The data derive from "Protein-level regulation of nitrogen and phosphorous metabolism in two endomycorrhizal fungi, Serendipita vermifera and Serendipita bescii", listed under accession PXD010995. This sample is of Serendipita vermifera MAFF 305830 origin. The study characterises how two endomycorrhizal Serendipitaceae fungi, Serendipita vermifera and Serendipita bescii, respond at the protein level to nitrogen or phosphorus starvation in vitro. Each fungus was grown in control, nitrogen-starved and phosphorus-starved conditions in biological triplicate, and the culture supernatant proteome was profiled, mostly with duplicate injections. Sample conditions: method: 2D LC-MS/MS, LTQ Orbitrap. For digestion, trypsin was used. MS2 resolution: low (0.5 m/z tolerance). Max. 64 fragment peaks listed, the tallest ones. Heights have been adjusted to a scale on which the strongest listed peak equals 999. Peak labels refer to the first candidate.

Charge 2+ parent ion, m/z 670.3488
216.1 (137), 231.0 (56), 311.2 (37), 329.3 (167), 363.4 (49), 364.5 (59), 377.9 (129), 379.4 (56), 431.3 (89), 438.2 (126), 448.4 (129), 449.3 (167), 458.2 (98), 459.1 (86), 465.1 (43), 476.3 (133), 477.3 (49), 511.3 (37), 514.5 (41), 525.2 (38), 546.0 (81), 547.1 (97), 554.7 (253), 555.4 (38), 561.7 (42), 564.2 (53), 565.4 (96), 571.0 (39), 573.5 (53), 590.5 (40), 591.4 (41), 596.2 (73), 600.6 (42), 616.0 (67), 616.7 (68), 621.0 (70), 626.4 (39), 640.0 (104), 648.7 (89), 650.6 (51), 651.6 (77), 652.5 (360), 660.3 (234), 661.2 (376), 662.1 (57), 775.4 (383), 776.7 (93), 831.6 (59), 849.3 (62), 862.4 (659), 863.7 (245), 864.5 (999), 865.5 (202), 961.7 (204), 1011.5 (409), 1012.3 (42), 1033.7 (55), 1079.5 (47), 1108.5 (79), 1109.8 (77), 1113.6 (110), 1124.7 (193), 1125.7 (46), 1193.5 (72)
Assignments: 864.5 = y7 | 1011.5 = y8 | 661.2 = p-18^2+ | 652.5 = y5 | 865.5 = y7 isotope | 1124.7 = y9 | 329.3 = b3 | 216.1 = b2 | 476.3 = b4 | 448.4 = a4 | 438.2 = y3 | 458.2 = b4-18 | 1193.5 = b10 | 573.5 = b5 | 477.3 = b4 isotope | 1125.7 = y9 isotope | 555.4 = b5-18 | 311.2 = b3-18
Putative peptide: TNLFPDTIYQK 99%
Mods: none | Error: +0.8 ppm | Intensity explained: 44% | Protein: DUF1793-domain-containing protein (M408DRAFT_281196, A0A0C2WZN4) | Location: 589-599 | Taxon: Serendipita vermifera | Residues whose order the peaks leave open: T1-N2, T7-I8, Y9-Q10